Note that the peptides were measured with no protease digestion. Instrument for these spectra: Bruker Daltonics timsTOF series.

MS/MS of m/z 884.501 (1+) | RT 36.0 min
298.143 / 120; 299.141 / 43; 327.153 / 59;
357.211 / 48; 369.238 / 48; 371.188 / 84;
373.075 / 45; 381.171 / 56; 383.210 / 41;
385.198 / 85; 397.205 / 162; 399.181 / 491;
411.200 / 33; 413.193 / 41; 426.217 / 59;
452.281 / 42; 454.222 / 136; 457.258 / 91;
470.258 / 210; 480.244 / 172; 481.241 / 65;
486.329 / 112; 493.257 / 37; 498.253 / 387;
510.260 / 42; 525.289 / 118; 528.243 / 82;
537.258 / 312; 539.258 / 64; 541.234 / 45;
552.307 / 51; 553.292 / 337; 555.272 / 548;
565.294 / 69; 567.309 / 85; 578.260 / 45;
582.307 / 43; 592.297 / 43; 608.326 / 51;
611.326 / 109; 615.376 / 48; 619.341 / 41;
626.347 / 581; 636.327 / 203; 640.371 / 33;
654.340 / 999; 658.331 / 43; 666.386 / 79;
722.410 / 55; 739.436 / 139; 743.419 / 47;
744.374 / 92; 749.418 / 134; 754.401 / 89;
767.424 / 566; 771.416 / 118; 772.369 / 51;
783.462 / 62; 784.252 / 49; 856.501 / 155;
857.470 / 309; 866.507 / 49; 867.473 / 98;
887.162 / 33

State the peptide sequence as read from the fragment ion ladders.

Precursor record: m/z 884.501 | charge 1+ | neutral mass 883.494 Da.

Start at 19.018 (water plus a proton) and follow the y series from the C-terminus:
y? 486.329: +467.311 = a gap, left open
y? 615.376: +129.047 = E
y? 783.462: +168.086 = a gap that fits A + P (order open)
Delta mass, final y ion to intact peptide (MH+): 101.04 = T

b series | from N-terminus | start H+ (1.007):
b? 399.181: +398.174 = a gap, left open
b? 498.253: +99.072 = V
b? 555.272: +57.019 = G
b? 654.340: +99.068 = V
b? 767.424: +113.084 = L/I
MH+ - H2O - last b ion: 99.07 = V

Combined: T<gap 168.086>EVGVLV. These steps give only the mass of each gap. L stands for leucine or isoleucine, which have the same mass.

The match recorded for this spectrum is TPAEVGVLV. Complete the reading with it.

The gap of 168.086 is PA, calculated 168.090.
The peptide's calculated mass is 883.501 Da.

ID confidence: confident
Peaks accounted for: {"298.143": "PAE internal", "299.141": "PAE internal isotope", "371.188": "a4", "381.171": "b4-H2O", "397.205": "PAEV internal", "399.181": "b4", "454.222": "PAEVG internal", "470.258": "a5", "480.244": "b5-H2O", "481.241": "b5-H2O isotope", "486.329": "y5", "498.253": "b5", "537.258": "b6-H2O", "553.292": "PAEVGV internal", "555.272": "b6", "615.376": "y6", "626.347": "a7", "636.327": "b7-H2O", "654.340": "b7", "739.436": "a8", "749.418": "b8-H2O", "767.424": "b8", "783.462": "y8", "866.507": "p-H2O", "867.473": "p-NH3"}